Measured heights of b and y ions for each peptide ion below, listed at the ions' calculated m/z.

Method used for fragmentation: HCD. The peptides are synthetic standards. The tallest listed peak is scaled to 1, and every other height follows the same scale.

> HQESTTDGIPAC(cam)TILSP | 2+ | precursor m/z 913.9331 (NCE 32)
m_z=116.071; relInt=0.118; annotation=y1
m_z=203.103; relInt=0.124; annotation=y2
m_z=266.125; relInt=0.058; annotation=b2
m_z=395.167; relInt=0.027; annotation=b3
m_z=428.675; relInt=0.019; annotation=b8 2+
m_z=485.217; relInt=0.030; annotation=b9 2+
m_z=533.744; relInt=0.060; annotation=b10 2+
m_z=569.262; relInt=0.012; annotation=b11 2+
m_z=583.247; relInt=0.016; annotation=b5
m_z=684.295; relInt=0.024; annotation=b6
m_z=756.343; relInt=0.016; annotation=b14 2+
m_z=799.322; relInt=0.077; annotation=b7
m_z=856.343; relInt=0.138; annotation=b8
m_z=858.439; relInt=0.019; annotation=y8
m_z=969.427; relInt=1.000; annotation=b9
m_z=1137.517; relInt=0.085; annotation=b11
m_z=1297.548; relInt=0.014; annotation=b12
m_z=1398.595; relInt=0.042; annotation=b13
m_z=1511.679; relInt=0.033; annotation=b14
m_z=1624.764; relInt=0.023; annotation=b15

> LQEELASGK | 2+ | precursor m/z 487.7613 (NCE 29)
m_z=147.113; relInt=0.022; annotation=y1
m_z=204.134; relInt=0.061; annotation=y2
m_z=242.150; relInt=0.356; annotation=b2
m_z=291.166; relInt=0.196; annotation=y3
m_z=362.203; relInt=0.169; annotation=y4
m_z=371.193; relInt=0.035; annotation=b3
m_z=431.219; relInt=0.070; annotation=y8 2+
m_z=475.287; relInt=0.125; annotation=y5
m_z=500.235; relInt=0.018; annotation=b4
m_z=604.330; relInt=0.166; annotation=y6
m_z=613.319; relInt=0.003; annotation=b5
m_z=733.373; relInt=1.000; annotation=y7
m_z=861.431; relInt=0.172; annotation=y8

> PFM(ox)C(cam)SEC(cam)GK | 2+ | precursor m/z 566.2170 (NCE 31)
m_z=147.113; relInt=0.096; annotation=y1
m_z=204.134; relInt=0.225; annotation=y2
m_z=245.128; relInt=0.648; annotation=b2
m_z=364.165; relInt=0.385; annotation=y3
m_z=370.639; relInt=0.016; annotation=y6 2+
m_z=392.164; relInt=0.312; annotation=b3
m_z=444.156; relInt=0.128; annotation=y7 2+
m_z=493.208; relInt=0.098; annotation=y4
m_z=517.691; relInt=0.389; annotation=y8 2+
m_z=552.195; relInt=0.062; annotation=b4
m_z=580.240; relInt=0.275; annotation=y5
m_z=639.227; relInt=0.029; annotation=b5
m_z=740.270; relInt=0.809; annotation=y6
m_z=768.269; relInt=0.081; annotation=b6
m_z=887.306; relInt=1.000; annotation=y7
m_z=928.300; relInt=0.038; annotation=b7
m_z=985.321; relInt=0.017; annotation=b8
m_z=1034.374; relInt=0.624; annotation=y8

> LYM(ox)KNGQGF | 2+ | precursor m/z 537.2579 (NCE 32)
m_z=166.086; relInt=0.497; annotation=y1
m_z=223.108; relInt=0.491; annotation=y2
m_z=277.155; relInt=0.320; annotation=b2
m_z=351.166; relInt=0.030; annotation=y3
m_z=362.178; relInt=0.014; annotation=b6 2+
m_z=399.184; relInt=0.044; annotation=y7 2+
m_z=408.188; relInt=0.015; annotation=y4
m_z=424.190; relInt=0.119; annotation=b3
m_z=426.208; relInt=0.013; annotation=b7 2+
m_z=480.716; relInt=0.361; annotation=y8 2+
m_z=522.231; relInt=0.090; annotation=y5
m_z=552.285; relInt=0.023; annotation=b4
m_z=650.326; relInt=0.616; annotation=y6
m_z=666.328; relInt=0.040; annotation=b5
m_z=723.349; relInt=0.047; annotation=b6
m_z=797.361; relInt=1.000; annotation=y7
m_z=851.408; relInt=0.072; annotation=b7
m_z=908.429; relInt=0.030; annotation=b8
m_z=960.424; relInt=0.309; annotation=y8

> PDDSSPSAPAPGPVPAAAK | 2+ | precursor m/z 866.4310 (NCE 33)
m_z=147.113; relInt=0.220; annotation=y1
m_z=213.087; relInt=0.162; annotation=b2
m_z=218.150; relInt=0.087; annotation=y2
m_z=289.187; relInt=0.065; annotation=y3
m_z=328.114; relInt=0.466; annotation=b3
m_z=415.146; relInt=0.143; annotation=b4
m_z=457.277; relInt=0.765; annotation=y5
m_z=502.178; relInt=0.238; annotation=b5
m_z=653.398; relInt=0.079; annotation=y7
m_z=659.362; relInt=0.064; annotation=y15 2+
m_z=686.263; relInt=0.094; annotation=b7
m_z=710.420; relInt=0.094; annotation=y8
m_z=757.300; relInt=0.120; annotation=b8
m_z=807.472; relInt=1.000; annotation=y9
m_z=878.509; relInt=0.077; annotation=y10
m_z=925.390; relInt=0.115; annotation=b10
m_z=975.562; relInt=0.840; annotation=y11
m_z=1046.599; relInt=0.116; annotation=y12
m_z=1133.631; relInt=0.098; annotation=y13
m_z=1230.684; relInt=0.613; annotation=y14
m_z=1317.716; relInt=0.080; annotation=y15

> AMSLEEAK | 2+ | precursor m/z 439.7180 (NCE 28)
m_z=147.113; relInt=0.025; annotation=y1
m_z=203.085; relInt=0.163; annotation=b2
m_z=218.150; relInt=0.096; annotation=y2
m_z=290.117; relInt=0.030; annotation=b3
m_z=295.163; relInt=0.004; annotation=y5 2+
m_z=338.679; relInt=0.007; annotation=y6 2+
m_z=347.193; relInt=0.049; annotation=y3
m_z=404.199; relInt=0.032; annotation=y7 2+
m_z=476.235; relInt=0.114; annotation=y4
m_z=589.319; relInt=0.108; annotation=y5
m_z=661.286; relInt=0.001; annotation=b6
m_z=676.351; relInt=1.000; annotation=y6
m_z=807.392; relInt=0.065; annotation=y7

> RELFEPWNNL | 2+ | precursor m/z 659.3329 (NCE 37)
m_z=132.102; relInt=0.025; annotation=y1
m_z=246.145; relInt=0.056; annotation=y2
m_z=286.151; relInt=0.051; annotation=b2
m_z=338.177; relInt=0.008; annotation=b5 2+
m_z=360.188; relInt=0.019; annotation=y3
m_z=386.703; relInt=0.006; annotation=b6 2+
m_z=399.235; relInt=0.100; annotation=b3
m_z=479.743; relInt=0.013; annotation=b7 2+
m_z=536.764; relInt=0.018; annotation=b8 2+
m_z=546.303; relInt=0.248; annotation=b4
m_z=643.320; relInt=0.025; annotation=y5
m_z=675.346; relInt=1.000; annotation=b5
m_z=772.399; relInt=0.132; annotation=b6
m_z=958.478; relInt=0.131; annotation=b7
m_z=1072.521; relInt=0.130; annotation=b8
m_z=1186.564; relInt=0.018; annotation=b9